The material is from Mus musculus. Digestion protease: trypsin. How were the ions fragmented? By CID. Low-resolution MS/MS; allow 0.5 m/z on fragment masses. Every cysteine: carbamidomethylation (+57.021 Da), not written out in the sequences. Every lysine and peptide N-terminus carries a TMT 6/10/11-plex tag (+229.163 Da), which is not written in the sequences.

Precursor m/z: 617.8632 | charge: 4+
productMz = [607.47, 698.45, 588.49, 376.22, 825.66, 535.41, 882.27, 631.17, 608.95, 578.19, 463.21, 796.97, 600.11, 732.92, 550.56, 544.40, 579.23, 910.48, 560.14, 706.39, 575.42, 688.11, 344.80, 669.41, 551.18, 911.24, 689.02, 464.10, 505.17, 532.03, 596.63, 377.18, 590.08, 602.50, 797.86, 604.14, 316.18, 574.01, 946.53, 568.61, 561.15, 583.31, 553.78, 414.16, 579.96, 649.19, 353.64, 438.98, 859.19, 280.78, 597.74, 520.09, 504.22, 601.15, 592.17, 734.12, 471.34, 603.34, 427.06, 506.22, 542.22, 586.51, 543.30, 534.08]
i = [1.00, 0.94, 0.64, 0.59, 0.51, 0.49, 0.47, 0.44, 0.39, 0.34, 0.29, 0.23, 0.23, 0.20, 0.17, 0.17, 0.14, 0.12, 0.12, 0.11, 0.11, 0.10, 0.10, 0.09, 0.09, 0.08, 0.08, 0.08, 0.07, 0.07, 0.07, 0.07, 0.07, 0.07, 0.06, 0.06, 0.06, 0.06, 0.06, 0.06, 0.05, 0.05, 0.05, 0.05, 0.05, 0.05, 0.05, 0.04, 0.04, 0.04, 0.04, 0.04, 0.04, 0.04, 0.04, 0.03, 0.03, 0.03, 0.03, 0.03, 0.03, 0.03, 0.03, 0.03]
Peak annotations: y1 at 376.22, y1 iso1 at 377.18, y2 at 463.21, y2 iso1 at 464.10, y3-H2O at 560.14, y3-H2O iso1 at 561.15, y3 at 578.19, y3 iso1 at 579.23, y10^2+ at 608.95, y4 at 649.19, b4-H2O at 669.41, y5 at 706.39, b11^2+ at 732.92, b12^2+ at 796.97, b13^2+ at 825.66, b14^2+ at 882.27, b15^2+ at 910.48
Likeliest peptide: CAILTTLIHLVQGLGADSK 99%
PTMs: only the fixed ones
Monoisotopic mass: 2467.4238 Da
Precursor error: -0.0 ppm
Explained intensity: 38%
Bonds covered: 9 of 18
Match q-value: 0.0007
From protein: Importin-11 (Ipo11, Q8K2V6)
Residues: 621-639
Protein's organism: Mus musculus
Precursor neutral mass: 2467.424 Da
Residues whose order the peaks leave open: C1-H9, L10-V11